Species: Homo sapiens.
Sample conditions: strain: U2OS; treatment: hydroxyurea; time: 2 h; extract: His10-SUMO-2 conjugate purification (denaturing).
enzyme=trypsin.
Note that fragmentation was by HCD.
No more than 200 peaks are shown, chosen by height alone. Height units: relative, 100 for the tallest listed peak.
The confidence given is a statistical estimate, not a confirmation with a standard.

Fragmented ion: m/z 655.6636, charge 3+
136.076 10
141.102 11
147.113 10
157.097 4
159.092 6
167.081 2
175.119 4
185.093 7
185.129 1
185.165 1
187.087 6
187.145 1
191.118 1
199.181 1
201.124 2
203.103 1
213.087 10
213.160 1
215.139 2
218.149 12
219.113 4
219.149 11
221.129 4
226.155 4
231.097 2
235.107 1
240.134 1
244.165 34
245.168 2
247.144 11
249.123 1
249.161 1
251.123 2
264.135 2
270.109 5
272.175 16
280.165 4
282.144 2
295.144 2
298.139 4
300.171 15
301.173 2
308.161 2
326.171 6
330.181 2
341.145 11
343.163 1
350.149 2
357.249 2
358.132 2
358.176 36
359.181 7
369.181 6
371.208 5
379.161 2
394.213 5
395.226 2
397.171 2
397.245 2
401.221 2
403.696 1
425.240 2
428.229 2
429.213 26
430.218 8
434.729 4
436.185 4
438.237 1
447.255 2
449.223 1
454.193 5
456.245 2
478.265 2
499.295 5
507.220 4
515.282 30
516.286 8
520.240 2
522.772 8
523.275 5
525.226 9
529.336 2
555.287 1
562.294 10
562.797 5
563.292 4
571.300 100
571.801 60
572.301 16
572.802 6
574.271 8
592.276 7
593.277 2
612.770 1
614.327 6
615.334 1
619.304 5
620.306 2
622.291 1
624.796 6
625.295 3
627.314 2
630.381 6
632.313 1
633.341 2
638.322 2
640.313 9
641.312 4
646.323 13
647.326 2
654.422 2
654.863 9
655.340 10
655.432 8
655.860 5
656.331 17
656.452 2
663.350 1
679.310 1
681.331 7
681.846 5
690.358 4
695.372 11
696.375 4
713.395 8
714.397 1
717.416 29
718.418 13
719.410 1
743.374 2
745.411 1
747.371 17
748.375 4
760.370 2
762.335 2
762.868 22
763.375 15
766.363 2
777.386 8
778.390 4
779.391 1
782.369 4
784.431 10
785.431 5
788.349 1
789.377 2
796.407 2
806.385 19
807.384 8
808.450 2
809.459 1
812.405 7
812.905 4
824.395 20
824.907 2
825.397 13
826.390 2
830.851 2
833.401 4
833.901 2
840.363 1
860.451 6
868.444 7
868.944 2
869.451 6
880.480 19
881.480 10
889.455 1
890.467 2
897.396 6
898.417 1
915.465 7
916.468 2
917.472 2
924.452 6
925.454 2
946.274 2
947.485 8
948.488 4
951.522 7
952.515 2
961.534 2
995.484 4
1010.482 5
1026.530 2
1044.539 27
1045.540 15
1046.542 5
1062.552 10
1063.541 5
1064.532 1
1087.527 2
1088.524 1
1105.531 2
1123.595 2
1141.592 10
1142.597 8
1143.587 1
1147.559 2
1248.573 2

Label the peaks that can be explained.
147.113 y1 | 157.097 PS-CO internal | 159.092 immonium W | 167.081 PS-H2O internal | 185.093 PS internal | 187.145 LT-CO internal | 201.124 y2-NH3 | 213.087 PD internal | 215.139 LT internal | 218.149 y2 | 264.135 PSP-H2O internal | 270.109 GPD internal | 272.175 a2 | 282.144 PSP internal | 298.139 PAE internal | 300.171 b2 | 301.173 b2 13C | 341.145 AGPD internal | 371.208 b3 | 395.226 PPSL internal | 397.171 PDPS internal | 428.229 b4 | 515.282 y5 | 516.286 y5 13C | 522.772 y10++ | 523.275 y10++ 13C | 562.294 y11-H2O++ | 562.797 y11-H2O++ 13C | 571.300 y11++ | 571.801 y11++ 13C | 572.301 y11++ 13C2 | 572.802 y11++ 13C3 | 627.314 PPSLTM internal | 640.313 b6 | 641.312 b6 13C | 646.323 y6 | 647.326 y6 13C | 747.371 y7 | 748.375 y7 13C | 760.370 y15-H2O++ | 789.377 y16-NH3++ | 806.385 b8-H2O | 807.384 b8-H2O 13C | 824.395 b8 | 825.397 b8 13C | 860.451 y8 | 947.485 y9 | 948.488 y9 13C | 1026.530 y10-H2O | 1044.539 y10 | 1045.540 y10 13C | 1046.542 y10 13C2 | 1087.527 b11-H2O | 1088.524 b11-H2O 13C | 1105.531 b11 | 1141.592 y11 | 1142.597 y11 13C

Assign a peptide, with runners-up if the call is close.
- LWAGPDPSPPSLTMPAEAK (almost certain, 99%)

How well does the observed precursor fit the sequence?
The m/z calculates to 655.6644, so the error is -1.2 ppm.

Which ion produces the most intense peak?
m/z 571.300: y11++, the last 11 residues (PPSLTMPAEAK), charge 2+.